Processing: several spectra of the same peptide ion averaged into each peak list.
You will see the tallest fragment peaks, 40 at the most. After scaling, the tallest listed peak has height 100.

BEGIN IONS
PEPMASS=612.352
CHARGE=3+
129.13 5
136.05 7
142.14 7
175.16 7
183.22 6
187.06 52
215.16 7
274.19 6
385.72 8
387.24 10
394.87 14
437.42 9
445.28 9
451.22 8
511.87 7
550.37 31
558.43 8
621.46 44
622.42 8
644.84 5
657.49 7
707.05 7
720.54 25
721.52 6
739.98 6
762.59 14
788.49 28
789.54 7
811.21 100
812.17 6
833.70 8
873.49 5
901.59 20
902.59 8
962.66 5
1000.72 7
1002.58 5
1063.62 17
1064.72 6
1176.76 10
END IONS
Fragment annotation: 175.16 [y1], 274.19 [y2], 387.24 [y3], 550.37 [y4], 621.46 [y5], 720.54 [y6], 833.70 [y7], 962.66 [y8], 1063.62 [y9], 1176.76 [y10], 657.49 [y11²⁺], 762.59 [y13²⁺], 811.21 [y14²⁺], 215.16 [b2], 873.49 [b8], 437.42 [b8²⁺], 1002.58 [b9], 558.43 [b10²⁺], 187.06 [a2], 136.05 [Imm-Y], 622.42 [y5+i], 721.52 [y6+i], 1064.72 [y9+i]
ID: DVPPLHLTEIVAYLVR
ID confidence: confident, 99%
Calculated monoisotopic mass: 1834.0353 Da
Matched intensity: 72%
Bonds covered: 13 of 15
Order taken from the database: D1-V2, P4-L5

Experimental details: The sample was taken from Zea mays. MS2 fragmentation method: HCD. Low-resolution MS/MS; allow 0.5 m/z on fragment masses.